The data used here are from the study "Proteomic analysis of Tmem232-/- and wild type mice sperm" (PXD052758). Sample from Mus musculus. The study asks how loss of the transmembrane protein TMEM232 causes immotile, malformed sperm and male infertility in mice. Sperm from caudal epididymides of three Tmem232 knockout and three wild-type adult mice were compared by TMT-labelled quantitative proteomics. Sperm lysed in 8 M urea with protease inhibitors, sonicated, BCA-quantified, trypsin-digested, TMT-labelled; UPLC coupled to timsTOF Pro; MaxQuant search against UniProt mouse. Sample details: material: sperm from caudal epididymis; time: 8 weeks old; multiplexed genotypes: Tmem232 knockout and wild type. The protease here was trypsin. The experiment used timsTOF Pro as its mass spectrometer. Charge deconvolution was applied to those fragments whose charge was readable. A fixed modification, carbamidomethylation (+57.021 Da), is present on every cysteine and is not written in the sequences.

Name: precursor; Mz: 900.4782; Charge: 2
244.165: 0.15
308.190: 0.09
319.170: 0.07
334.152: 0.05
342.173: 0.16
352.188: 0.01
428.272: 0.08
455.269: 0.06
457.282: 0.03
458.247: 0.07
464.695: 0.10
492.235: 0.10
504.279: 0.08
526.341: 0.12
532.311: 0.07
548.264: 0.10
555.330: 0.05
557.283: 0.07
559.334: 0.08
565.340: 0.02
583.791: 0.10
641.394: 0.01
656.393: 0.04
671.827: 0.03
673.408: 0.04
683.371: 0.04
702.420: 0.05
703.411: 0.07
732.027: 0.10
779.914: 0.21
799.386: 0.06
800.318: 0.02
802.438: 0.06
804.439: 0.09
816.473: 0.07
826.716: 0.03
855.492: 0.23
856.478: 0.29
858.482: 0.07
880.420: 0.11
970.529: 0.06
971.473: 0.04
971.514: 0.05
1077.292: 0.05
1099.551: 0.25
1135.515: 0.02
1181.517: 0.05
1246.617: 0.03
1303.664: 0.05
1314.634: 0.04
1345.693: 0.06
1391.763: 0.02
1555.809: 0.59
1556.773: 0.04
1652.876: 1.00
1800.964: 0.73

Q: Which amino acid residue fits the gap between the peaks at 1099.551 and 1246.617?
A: The gap amounts to 147.066; the matching residue is phenylalanine (F) at residue mass 147.068.

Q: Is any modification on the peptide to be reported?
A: No modifications to list.

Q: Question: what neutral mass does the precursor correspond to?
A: Evaluating 2 × (m/z − 1.00728) gives 1798.942 Da.

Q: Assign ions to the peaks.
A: 455.269 is b4 | 457.282 is int(PIVF) | 671.827 is b11++ | 855.492 is y7 | 970.529 is y8 | 1099.551 is y9 | 1246.617 is y10 | 1345.693 is y11 | 1555.809 is y13 | 1652.876 is y14

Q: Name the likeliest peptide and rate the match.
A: FPPIVFEDPYHVALR 0.99

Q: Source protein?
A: Testis-specific expressed protein 55 (Tex55, A6X8Z9), residues 320 to 334.